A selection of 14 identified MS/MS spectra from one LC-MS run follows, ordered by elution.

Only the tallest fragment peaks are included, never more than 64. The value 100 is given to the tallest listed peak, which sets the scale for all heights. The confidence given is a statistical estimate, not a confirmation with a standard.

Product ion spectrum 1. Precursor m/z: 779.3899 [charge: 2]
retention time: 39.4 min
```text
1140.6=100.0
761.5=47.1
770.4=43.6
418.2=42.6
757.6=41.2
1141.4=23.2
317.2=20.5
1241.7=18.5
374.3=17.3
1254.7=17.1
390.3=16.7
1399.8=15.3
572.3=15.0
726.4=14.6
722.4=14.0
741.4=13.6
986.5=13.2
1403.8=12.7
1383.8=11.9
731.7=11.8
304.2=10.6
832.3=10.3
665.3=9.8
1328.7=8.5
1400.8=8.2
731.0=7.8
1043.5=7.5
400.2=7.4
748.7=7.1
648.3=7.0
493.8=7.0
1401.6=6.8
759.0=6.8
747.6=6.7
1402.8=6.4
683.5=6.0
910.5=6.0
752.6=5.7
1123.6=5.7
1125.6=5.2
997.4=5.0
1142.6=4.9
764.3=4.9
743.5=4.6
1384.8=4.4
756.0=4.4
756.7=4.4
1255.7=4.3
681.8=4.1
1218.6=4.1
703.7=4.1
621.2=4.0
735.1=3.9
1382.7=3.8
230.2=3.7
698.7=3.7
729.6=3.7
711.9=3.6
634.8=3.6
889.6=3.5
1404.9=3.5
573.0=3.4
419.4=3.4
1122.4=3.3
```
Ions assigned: 304.2 y2, 317.2 b1, 390.3 a2, 400.2 b2-H2O, 418.2 b2, 419.4 b2 iso1, 493.8 y9²⁺, 572.3 b4, 648.3 y5, 726.4 b6, 770.4 parent-H2O²⁺, 832.3 y7, 910.5 b8, 986.5 y9, 997.4 b9, 1043.5 y10, 1123.6 y11-NH3, 1125.6 b10, 1140.6 y11, 1141.4 y11 iso1, 1241.7 y12, 1254.7 b11, 1255.7 b11 iso1, 1383.8 b12, 1384.8 b12 iso1
ID: (+229.16)-STPGPGPSSQEER, probability 99%
Mods: a TMT 6/10/11-plex tag on the N-terminus
Order taken from the database: P5-G6, P7-S8

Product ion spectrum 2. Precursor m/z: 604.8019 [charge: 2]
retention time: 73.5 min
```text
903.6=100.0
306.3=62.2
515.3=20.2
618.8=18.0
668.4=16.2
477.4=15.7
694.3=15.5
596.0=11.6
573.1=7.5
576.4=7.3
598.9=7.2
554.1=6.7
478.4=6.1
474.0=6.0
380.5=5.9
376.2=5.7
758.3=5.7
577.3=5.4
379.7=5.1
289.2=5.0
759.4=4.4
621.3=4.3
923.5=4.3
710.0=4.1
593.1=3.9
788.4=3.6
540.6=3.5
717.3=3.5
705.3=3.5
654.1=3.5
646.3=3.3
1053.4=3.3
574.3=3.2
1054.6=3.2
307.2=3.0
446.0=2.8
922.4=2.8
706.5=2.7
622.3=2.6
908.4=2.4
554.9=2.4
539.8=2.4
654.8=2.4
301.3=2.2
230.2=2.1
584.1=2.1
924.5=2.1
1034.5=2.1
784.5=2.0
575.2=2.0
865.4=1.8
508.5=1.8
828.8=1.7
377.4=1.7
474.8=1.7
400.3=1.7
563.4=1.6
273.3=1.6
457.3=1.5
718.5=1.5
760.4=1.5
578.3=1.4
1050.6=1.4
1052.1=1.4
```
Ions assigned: 289.2 y2-NH3, 301.3 b1, 306.3 y2, 515.3 b3, 596.0 parent-H2O²⁺, 646.3 b4, 694.3 y6, 717.3 b5, 718.5 b5 iso1, 788.4 b6, 903.6 b7, 908.4 y8, 1034.5 b8
ID: (+229.16)-AVDMAADMR, probability 99%
Mods: a TMT 6/10/11-plex tag on the N-terminus
Order taken from the database: V2-D3

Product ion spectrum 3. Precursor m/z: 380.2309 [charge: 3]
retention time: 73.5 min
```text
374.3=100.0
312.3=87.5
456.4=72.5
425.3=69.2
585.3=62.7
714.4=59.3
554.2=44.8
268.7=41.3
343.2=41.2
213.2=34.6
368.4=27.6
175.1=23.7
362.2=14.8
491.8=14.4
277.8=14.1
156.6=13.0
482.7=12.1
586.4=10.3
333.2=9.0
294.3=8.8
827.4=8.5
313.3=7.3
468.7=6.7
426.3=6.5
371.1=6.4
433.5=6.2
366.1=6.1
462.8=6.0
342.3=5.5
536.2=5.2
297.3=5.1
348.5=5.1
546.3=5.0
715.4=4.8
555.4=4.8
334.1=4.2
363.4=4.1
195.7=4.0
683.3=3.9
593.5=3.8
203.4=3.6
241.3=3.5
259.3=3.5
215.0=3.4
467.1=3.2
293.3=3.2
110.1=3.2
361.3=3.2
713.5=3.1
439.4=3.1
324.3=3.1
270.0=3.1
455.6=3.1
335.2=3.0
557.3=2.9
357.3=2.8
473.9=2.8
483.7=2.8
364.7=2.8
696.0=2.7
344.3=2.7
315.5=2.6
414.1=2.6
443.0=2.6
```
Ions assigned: 110.1 imm H, 156.6 y2²⁺, 175.1 y1, 213.2 y3²⁺, 268.7 y4-H2O²⁺, 277.8 y4²⁺, 312.3 y2, 333.2 y5-H2O²⁺, 342.3 y5²⁺, 343.2 b1, 374.3 parent-H2O³⁺, 425.3 y3, 426.3 y3 iso1, 456.4 b2, 482.7 b6²⁺, 554.2 y4, 555.4 y4 iso1, 585.3 b3, 586.4 b3 iso1, 683.3 y5, 714.4 b4, 715.4 b4 iso1, 827.4 b5
ID: (+229.16)-ILEELHR, probability 99%
Mods: a TMT 6/10/11-plex tag on the N-terminus
Order taken from the database: none

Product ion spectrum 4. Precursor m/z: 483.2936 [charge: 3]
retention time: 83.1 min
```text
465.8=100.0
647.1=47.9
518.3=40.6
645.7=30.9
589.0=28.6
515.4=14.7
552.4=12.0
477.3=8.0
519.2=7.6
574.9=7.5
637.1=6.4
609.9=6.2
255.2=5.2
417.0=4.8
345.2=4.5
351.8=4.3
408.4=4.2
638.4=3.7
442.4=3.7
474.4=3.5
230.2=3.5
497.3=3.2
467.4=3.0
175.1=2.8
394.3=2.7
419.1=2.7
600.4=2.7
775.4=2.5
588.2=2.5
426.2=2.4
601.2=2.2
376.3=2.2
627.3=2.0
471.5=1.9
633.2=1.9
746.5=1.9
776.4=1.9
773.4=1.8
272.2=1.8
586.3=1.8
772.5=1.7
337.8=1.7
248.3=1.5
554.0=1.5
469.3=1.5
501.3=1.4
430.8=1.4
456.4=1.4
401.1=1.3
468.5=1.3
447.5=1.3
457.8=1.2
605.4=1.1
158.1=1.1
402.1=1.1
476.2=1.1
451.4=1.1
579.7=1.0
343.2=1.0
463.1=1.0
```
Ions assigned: 175.1 y1, 255.2 y2-NH3, 345.2 b1, 351.8 b2²⁺, 408.4 b3²⁺, 419.1 y3, 465.8 b4²⁺, 477.3 parent-H2O³⁺, 515.4 b5²⁺, 518.3 y4, 519.2 y4 iso1, 552.4 y7²⁺, 589.0 b6²⁺
ID: (+229.16)-DK(+229.16)IDVFPR, probability 99%
Mods: a TMT 6/10/11-plex tag on the N-terminus and a TMT 6/10/11-plex tag on K2
Order taken from the database: none

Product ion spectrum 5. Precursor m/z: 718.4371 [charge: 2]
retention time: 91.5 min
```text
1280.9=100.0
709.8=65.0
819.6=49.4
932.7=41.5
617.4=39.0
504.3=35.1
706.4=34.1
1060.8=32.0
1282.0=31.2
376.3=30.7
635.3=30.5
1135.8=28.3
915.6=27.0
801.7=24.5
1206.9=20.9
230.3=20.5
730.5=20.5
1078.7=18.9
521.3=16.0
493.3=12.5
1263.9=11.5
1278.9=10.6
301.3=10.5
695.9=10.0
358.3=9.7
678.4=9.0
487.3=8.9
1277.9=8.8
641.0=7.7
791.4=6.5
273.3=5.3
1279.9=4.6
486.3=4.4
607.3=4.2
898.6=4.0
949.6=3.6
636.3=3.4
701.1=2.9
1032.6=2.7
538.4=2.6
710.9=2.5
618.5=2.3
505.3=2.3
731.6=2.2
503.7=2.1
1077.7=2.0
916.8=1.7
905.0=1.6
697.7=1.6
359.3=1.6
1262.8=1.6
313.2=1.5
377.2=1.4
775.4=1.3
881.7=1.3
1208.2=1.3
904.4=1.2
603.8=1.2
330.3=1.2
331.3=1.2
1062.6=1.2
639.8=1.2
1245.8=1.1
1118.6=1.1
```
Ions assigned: 273.3 a1, 301.3 b1, 358.3 b2, 376.3 y1, 377.2 y1 iso1, 486.3 y2-H2O, 487.3 y2-NH3, 493.3 a3, 504.3 y2, 505.3 y2 iso1, 521.3 b3, 607.3 a4, 617.4 y3, 635.3 b4, 636.3 b4 iso1, 678.4 a5, 706.4 b5, 709.8 parent-H2O²⁺, 730.5 y4, 731.6 y4 iso1, 791.4 a6, 801.7 y5, 819.6 b6, 898.6 y6-NH3, 915.6 y6, 932.7 b7, 1032.6 a8, 1060.8 b8, 1078.7 y7, 1135.8 y8
ID: (+229.16)-AGYNALLQK(+229.16), probability 99%
Mods: a TMT 6/10/11-plex tag on the N-terminus and a TMT 6/10/11-plex tag on K9
Order taken from the database: none

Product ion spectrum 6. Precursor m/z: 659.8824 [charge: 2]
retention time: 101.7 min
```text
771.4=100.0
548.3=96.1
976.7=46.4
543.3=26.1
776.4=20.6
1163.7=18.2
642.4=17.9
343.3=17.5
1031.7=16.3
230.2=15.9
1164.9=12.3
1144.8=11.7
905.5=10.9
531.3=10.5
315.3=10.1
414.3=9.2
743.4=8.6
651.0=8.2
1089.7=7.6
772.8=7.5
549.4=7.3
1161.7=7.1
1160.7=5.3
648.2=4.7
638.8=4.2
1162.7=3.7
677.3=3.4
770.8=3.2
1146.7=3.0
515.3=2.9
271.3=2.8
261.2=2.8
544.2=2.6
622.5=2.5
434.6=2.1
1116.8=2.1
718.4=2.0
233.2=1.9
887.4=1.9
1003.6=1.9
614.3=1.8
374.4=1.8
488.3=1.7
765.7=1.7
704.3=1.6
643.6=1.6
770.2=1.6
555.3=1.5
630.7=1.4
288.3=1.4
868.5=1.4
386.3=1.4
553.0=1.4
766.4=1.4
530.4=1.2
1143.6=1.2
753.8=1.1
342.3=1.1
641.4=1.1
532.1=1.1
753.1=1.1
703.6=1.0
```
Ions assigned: 271.3 y2-NH3, 315.3 a1, 343.3 b1, 414.3 b2, 515.3 a3, 531.3 y4-NH3, 532.1 y4-NH3 iso1, 543.3 b3, 544.2 b3 iso1, 548.3 y4, 549.4 y4 iso1, 642.4 b4, 643.6 b4 iso1, 651.0 parent-H2O²⁺, 677.3 y5, 743.4 a5, 771.4 b5, 776.4 y6, 905.5 y7, 976.7 y8, 1031.7 b7, 1144.8 b8
ID: (+229.16)-IAEVEPYLR, probability 99%
Mods: a TMT 6/10/11-plex tag on the N-terminus
Order taken from the database: P6-Y7

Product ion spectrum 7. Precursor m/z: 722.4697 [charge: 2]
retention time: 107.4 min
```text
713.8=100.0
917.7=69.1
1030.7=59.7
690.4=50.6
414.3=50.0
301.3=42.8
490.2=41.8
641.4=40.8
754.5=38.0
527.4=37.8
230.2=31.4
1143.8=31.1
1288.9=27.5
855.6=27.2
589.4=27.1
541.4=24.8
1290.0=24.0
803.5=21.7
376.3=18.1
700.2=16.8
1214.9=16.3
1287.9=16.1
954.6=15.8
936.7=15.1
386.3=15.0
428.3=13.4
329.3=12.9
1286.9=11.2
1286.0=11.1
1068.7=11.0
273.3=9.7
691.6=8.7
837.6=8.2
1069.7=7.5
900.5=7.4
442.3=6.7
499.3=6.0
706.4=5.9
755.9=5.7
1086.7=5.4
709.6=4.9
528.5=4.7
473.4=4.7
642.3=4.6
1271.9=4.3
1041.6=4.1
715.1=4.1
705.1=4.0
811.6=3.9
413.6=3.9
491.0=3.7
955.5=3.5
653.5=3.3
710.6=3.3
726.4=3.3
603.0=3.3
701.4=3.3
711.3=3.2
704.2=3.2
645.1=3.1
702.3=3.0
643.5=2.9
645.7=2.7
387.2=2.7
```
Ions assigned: 273.3 a1, 301.3 b1, 376.3 y1, 386.3 a2, 414.3 b2, 473.4 y2-NH3, 490.2 y2, 499.3 a3, 527.4 b3, 528.5 b3 iso1, 589.4 y3, 641.4 b4, 642.3 b4 iso1, 690.4 y4, 691.6 y4 iso1, 713.8 parent-H2O²⁺, 726.4 a5, 754.5 b5, 803.5 y5, 837.6 b6-H2O, 855.6 b6, 900.5 y6-NH3, 917.7 y6, 936.7 b7-H2O, 954.6 b7, 955.5 b7 iso1, 1030.7 y7, 1068.7 b8, 1069.7 b8 iso1, 1143.8 y8
ID: (+229.16)-AIINLTVNK(+229.16), probability 99%
Mods: a TMT 6/10/11-plex tag on the N-terminus and a TMT 6/10/11-plex tag on K9
Order taken from the database: none

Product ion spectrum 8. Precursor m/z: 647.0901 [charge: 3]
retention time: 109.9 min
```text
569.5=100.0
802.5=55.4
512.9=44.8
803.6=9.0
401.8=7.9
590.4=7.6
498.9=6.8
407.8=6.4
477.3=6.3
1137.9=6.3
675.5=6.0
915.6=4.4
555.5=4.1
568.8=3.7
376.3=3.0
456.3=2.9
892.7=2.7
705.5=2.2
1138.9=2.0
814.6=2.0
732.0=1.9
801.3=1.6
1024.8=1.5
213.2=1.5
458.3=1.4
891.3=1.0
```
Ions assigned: 376.3 y1, 401.8 y5²⁺, 407.8 b3²⁺, 456.3 b4²⁺, 477.3 y2, 512.9 b5²⁺, 569.5 b6²⁺, 590.4 y3, 675.5 b8²⁺, 705.5 y4, 802.5 y5, 803.6 y5 iso1, 814.6 b3, 915.6 y6, 1024.8 b5, 1137.9 b6, 1138.9 b6 iso1
ID: (+229.16)-K(+229.16)LNPLIPDITK(+229.16), probability 99%
Mods: a TMT 6/10/11-plex tag on the N-terminus, a TMT 6/10/11-plex tag on K1 and a TMT 6/10/11-plex tag on K11
Order taken from the database: K1-N3

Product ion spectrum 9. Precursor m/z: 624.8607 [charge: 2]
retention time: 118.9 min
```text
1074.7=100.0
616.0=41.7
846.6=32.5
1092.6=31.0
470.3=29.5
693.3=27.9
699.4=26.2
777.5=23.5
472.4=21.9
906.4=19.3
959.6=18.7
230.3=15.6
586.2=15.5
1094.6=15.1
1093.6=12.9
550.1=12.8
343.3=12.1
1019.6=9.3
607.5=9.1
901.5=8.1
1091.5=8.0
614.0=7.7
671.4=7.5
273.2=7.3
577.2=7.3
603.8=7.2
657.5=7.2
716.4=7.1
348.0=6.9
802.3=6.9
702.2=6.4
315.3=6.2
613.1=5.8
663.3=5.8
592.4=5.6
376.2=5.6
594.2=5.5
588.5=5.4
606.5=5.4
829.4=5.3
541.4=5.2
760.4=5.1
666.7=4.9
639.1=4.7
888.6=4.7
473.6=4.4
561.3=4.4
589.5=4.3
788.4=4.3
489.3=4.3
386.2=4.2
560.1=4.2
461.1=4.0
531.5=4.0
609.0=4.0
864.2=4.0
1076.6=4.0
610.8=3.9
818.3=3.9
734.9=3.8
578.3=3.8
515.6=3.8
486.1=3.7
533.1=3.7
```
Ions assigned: 273.2 y2-NH3, 315.3 a1, 343.3 b1, 386.2 y3-NH3, 472.4 b2, 550.1 y4, 586.2 b3, 616.0 parent-H2O²⁺, 699.4 b4, 760.4 y6-NH3, 777.5 y6, 846.6 b5, 888.6 y7-H2O, 906.4 y7, 959.6 b6, 1074.7 b7
ID: (+229.16)-LENIFLDR, probability 99%
Mods: a TMT 6/10/11-plex tag on the N-terminus
Order taken from the database: none

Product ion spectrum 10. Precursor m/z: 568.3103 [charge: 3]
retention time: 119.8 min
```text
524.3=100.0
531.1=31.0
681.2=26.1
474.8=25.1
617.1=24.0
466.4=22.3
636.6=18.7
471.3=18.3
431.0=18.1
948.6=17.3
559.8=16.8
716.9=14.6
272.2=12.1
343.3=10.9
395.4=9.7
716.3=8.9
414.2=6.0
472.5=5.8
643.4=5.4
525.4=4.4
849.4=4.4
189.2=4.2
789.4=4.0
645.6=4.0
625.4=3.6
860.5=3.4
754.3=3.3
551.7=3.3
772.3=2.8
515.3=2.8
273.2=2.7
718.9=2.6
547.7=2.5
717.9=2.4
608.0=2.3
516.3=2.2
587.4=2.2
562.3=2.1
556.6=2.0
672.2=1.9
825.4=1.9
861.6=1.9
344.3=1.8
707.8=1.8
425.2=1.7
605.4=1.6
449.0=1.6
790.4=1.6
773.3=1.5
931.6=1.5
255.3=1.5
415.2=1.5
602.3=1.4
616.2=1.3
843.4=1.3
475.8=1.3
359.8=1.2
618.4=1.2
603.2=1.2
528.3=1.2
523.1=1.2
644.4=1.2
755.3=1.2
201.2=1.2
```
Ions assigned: 272.2 y2, 343.3 y3, 395.4 b5²⁺, 414.2 y4, 415.2 y4 iso1, 431.0 b6²⁺, 466.4 b7²⁺, 471.3 y5, 472.5 y5 iso1, 531.1 b8²⁺, 562.3 parent-H2O³⁺, 587.4 b3-H2O, 608.0 b10-H2O²⁺, 617.1 b10²⁺, 625.4 y7-H2O, 636.6 b11-H2O²⁺, 643.4 y7, 644.4 y7 iso1, 645.6 b11²⁺, 681.2 b12²⁺, 716.3 b13²⁺, 772.3 y8, 773.3 y8 iso1, 789.4 b5, 790.4 b5 iso1, 860.5 b6, 861.6 b6 iso1, 931.6 b7
ID: (+229.16)-MPFLAAAEATGAAPR, probability 90%
Mods: a TMT 6/10/11-plex tag on the N-terminus
Order taken from the database: M1-A5, A9-T10, P14-R15

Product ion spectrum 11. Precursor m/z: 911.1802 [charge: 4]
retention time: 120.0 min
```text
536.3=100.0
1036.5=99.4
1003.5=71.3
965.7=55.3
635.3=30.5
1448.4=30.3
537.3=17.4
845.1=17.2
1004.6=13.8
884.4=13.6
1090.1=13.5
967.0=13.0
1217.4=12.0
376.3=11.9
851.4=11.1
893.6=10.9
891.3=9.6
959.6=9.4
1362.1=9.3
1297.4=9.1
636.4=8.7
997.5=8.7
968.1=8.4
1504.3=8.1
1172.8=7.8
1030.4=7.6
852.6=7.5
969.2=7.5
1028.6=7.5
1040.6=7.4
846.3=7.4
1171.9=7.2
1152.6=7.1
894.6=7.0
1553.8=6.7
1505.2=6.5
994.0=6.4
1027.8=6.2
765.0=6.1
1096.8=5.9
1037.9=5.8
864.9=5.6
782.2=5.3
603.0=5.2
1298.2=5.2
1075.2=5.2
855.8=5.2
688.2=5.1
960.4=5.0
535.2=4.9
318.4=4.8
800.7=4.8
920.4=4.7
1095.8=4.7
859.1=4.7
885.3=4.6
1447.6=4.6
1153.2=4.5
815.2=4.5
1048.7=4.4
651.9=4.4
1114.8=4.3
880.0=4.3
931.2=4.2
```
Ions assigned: 318.4 y3²⁺, 376.3 y1, 536.3 y2, 537.3 y2 iso1, 635.3 y3, 636.4 y3 iso1, 688.2 b4, 851.4 b5, 891.3 b6-NH3 or y13²⁺, 920.4 y6, 967.0 b16²⁺, 1040.6 b17²⁺, 1152.6 b19²⁺, 1217.4 b20²⁺, 1297.4 b21²⁺, 1447.6 b24²⁺, 1504.3 b25²⁺, 1553.8 b26²⁺
ID: (+229.16)-DQQSYGPPAEIIEM(+15.99)GAFSHEC(+57.02)EGDLVC(+57.02)K(+229.16), probability 99%
Mods: a TMT 6/10/11-plex tag on the N-terminus, oxidation on M14, carbamidomethylation on C21, carbamidomethylation on C27 and a TMT 6/10/11-plex tag on K28
Order taken from the database: D1-S4, G6-A16, S18-H19, G23-D24

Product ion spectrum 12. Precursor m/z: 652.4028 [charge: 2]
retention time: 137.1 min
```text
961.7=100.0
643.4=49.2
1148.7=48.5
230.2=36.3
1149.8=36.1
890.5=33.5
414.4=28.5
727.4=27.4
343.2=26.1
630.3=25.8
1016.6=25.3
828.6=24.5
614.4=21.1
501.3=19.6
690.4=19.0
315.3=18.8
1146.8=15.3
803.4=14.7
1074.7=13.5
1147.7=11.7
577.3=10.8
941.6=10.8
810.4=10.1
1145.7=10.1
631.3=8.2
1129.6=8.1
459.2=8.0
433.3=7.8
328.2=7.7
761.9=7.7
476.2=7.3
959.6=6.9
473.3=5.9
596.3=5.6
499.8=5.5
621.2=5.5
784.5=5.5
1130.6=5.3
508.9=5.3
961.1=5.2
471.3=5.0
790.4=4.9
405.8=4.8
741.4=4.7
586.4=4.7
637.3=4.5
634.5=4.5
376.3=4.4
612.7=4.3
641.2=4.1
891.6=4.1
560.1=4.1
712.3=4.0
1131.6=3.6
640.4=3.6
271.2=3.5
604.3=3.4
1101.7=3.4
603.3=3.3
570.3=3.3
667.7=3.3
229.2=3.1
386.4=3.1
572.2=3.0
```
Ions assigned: 271.2 y2-NH3, 315.3 a1, 328.2 y3-NH3, 343.2 b1, 386.4 a2, 414.4 b2, 459.2 y4-NH3, 473.3 a3, 476.2 y4, 501.3 b3, 577.3 y5, 586.4 a4, 614.4 b4, 643.4 parent-H2O²⁺, 690.4 y6, 727.4 b5, 803.4 y7, 828.6 b6, 890.5 y8, 891.6 y8 iso1, 941.6 b7-H2O, 959.6 b7, 961.7 y9, 1016.6 b8, 1101.7 a9, 1129.6 b9, 1130.6 b9 iso1
ID: (+229.16)-IASILTMGLR, probability 99%
Mods: a TMT 6/10/11-plex tag on the N-terminus
Order taken from the database: none

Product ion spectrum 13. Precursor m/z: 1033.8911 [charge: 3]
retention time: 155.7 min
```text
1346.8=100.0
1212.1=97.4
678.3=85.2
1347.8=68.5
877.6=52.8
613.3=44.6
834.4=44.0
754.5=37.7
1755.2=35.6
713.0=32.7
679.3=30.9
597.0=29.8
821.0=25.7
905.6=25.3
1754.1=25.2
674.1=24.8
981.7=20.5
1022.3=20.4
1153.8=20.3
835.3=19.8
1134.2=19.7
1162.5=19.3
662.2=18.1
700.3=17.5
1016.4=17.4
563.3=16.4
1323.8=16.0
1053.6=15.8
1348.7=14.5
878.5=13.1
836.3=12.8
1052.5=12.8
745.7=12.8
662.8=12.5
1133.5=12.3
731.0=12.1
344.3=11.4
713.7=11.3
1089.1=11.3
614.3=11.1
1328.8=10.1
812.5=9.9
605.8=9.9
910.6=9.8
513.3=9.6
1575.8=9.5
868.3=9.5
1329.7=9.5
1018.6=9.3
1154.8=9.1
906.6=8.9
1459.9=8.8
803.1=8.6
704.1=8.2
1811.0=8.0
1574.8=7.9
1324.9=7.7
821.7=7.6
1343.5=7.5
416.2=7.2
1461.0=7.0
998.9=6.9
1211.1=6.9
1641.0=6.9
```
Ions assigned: 344.3 b1, 416.2 y4, 563.3 y5, 613.3 b4, 614.3 b4 iso1, 674.1 y14²⁺, 678.3 y6, 679.3 y6 iso1, 700.3 b5, 713.0 b13²⁺, 821.0 b15²⁺, 834.4 y8, 835.3 y8 iso1, 877.6 b16²⁺, 905.6 y9, 906.6 y9 iso1, 910.6 b7, 981.7 b8, 1018.6 y10, 1052.5 b9, 1089.1 b21-H2O²⁺, 1133.5 b22²⁺, 1162.5 y12, 1212.1 b24²⁺, 1323.8 b12, 1324.9 b12 iso1, 1328.8 y14-H2O, 1329.7 y14-H2O iso1, 1346.8 y14, 1347.8 y14 iso1, 1459.9 y15, 1461.0 y15 iso1, 1574.8 y16, 1575.8 y16 iso1, 1641.0 b15, 1754.1 b16
ID: (+229.16)-NPTASPLAATGLTTDLPSGSLAGVDFGALR, probability 99%
Mods: a TMT 6/10/11-plex tag on the N-terminus
Order taken from the database: P2-A4, P6-L7, T10-L12, P17-S18, G19-S20, G23-V24, G27-R30

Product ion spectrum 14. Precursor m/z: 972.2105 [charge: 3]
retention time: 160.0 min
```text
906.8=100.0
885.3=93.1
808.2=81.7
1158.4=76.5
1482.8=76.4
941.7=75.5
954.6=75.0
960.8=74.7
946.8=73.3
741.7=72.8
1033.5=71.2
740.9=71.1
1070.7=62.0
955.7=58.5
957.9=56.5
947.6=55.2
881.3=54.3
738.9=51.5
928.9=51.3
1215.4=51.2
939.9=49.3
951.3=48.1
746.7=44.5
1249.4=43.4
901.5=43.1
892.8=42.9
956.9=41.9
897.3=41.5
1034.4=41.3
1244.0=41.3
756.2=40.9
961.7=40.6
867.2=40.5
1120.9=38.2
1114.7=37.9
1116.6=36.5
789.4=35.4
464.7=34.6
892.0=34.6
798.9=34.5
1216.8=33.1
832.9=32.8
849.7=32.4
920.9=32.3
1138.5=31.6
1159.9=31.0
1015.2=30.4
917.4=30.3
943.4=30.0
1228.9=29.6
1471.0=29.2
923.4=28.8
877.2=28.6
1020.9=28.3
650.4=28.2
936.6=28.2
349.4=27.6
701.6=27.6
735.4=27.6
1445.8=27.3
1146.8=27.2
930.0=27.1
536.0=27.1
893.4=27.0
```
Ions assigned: 536.0 b9²⁺, 650.4 b11-H2O²⁺, 735.4 y11²⁺, 849.7 y5, 885.3 b15²⁺, 923.4 y14²⁺, 928.9 b7, 930.0 b7 iso1, 941.7 b16²⁺, 946.8 y6, 947.6 y6 iso1, 1033.5 y7 or b18²⁺, 1070.7 b9, 1146.8 y8, 1445.8 b12
ID: (+229.16)-NIISSALAAC(+57.02)SQPLIISPLDNMK(+229.16), probability 90%
Mods: a TMT 6/10/11-plex tag on the N-terminus, carbamidomethylation on C10 and a TMT 6/10/11-plex tag on K23
Order taken from the database: N1-L7, C10-Q12, P13-I15, L19-K23

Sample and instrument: Organism of origin: Paratrimastix pyriformis. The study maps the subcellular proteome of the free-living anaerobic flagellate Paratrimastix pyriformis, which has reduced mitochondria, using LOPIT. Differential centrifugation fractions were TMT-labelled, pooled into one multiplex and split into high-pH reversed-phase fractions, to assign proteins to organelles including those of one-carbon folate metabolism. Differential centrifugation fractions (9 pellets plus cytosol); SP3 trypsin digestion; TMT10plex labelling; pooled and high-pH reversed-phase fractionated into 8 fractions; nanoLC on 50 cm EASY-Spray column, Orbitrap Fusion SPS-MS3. The sample: material: cells; tmt channels: differential centrifugation subcellular fractions (LOPIT). Proteolytic enzyme: trypsin. MS/MS on Orbitrap Fusion, fragmentation by CID. Expect fragment mass errors of up to 0.5 m/z.